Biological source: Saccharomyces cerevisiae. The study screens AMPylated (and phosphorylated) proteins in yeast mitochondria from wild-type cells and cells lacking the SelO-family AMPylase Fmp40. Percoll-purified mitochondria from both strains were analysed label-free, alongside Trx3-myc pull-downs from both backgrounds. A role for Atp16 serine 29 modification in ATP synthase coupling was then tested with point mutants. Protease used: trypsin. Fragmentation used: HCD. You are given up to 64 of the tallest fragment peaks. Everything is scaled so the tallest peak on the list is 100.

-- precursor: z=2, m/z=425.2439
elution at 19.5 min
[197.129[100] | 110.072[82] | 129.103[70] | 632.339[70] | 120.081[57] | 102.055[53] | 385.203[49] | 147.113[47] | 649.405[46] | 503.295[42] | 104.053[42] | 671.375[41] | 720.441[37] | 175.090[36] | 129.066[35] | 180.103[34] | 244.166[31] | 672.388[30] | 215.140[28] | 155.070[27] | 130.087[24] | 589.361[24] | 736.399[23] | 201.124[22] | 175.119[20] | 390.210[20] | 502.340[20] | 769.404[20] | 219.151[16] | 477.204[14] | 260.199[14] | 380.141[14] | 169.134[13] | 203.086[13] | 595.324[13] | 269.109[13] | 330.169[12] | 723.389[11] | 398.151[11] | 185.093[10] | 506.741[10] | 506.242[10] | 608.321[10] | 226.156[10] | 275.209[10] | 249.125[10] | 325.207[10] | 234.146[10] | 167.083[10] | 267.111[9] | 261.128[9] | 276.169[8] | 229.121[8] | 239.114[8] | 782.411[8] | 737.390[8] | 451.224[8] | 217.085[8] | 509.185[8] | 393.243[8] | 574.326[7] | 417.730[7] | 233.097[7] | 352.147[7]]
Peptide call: LM(ox)SEIIK
Estimated probability: 0.90
Mods: oxidation on M2 | Formula: C37H68N8O12S | Matched intensity: 29% | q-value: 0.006 | Source protein: LETM1 domain-containing protein YLH47, mitochondrial (YLH47, Q06493) | Location: 187-193 | Species: Saccharomyces cerevisiae | Measured neutral mass: 848.473 Da | Residues whose order the peaks leave open: S3-E4
Assignments: 102.055 [imm(E)], 104.053 [imm(M)], 129.103 [y1-H2O], 130.087 [y1-NH3], 147.113 [y1], 197.129 [b2-CH4SO], 260.199 [y2], 261.128 [b2], 393.243 [prec-CH4SO^2], 477.204 [b4], 589.361 [y5], 736.399 [y6]
Likely co-fragmented peptide: EIEMHEINTR, 3+, precursor 424.54. Ions: 175.119 [y1], 276.169 [y2], 390.210 [y3], 503.295 [y4], 632.339 [y5], 769.404 [y6]